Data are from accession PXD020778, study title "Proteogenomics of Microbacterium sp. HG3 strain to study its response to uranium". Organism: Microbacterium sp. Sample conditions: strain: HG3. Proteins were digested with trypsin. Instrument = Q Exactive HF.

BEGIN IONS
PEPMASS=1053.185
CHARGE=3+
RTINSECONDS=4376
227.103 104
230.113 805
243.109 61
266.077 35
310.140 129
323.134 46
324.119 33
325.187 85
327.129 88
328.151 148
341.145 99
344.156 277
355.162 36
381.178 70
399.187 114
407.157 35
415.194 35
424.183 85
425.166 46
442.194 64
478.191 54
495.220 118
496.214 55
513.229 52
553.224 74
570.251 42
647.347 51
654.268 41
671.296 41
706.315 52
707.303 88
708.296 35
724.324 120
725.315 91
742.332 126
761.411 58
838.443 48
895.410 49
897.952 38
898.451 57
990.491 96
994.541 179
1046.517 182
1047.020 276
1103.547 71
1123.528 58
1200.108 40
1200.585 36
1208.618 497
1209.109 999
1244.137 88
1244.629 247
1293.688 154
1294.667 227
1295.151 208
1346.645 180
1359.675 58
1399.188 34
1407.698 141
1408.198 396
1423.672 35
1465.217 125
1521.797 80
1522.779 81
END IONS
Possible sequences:
- TQNPETAPLNPAEGTDLDALDRGTYTQLR - 90%
Modifications: none
Formula: C133H213N39O50
Calculated mass: 3156.5323 Da
Explained intensity: 68%
Bond coverage: 12 of 28
Protein: PH domain-containing protein (PWF71_03185, A0AAJ5VCF8)
Residues whose order the peaks leave open: T1-Q2, P4-E5, P8-L9, P11-E13, G14-D16, L17-D18, A19-D21, G23-R29
Identified fragments: 838.44 -> y7 | 994.54 -> y8 | 1293.69 -> y11 | 647.35 -> y11^2 | 1521.80 -> y13 | 761.41 -> y13^2 | 897.95 -> y16^2 | 1046.52 -> y19^2 | 1103.55 -> y20^2 | 1208.62 -> y22^2 | 1244.14 -> y23^2 | 1294.67 -> y24^2 | 1407.70 -> y26^2 | 230.11 -> b2 | 344.16 -> b3 | 570.25 -> b5 | 671.30 -> b6 | 742.33 -> b7 | 1200.11 -> y22-NH3^2 | 1399.19 -> y26-NH3^2 | 327.13 -> b3-NH3 | 424.18 -> b4-NH3 | 553.22 -> b5-NH3 | 654.27 -> b6-NH3 | 724.32 -> b7-H2O | 725.32 -> b7-NH3 | 227.10 -> int PE | 243.11 -> int QN | 310.14 -> int PET-H2O | 323.13 -> int NPE-H2O | 325.19 -> int PLN | 328.15 -> int PET | 341.15 -> int NPE | 355.16 -> int PAEG | 399.19 -> int PETA | 442.19 -> int NPET | 898.45 -> y16^2 iso1 | 1047.02 -> y19^2 iso1 | 1244.63 -> y23^2 iso1 | 1408.20 -> y26^2 iso1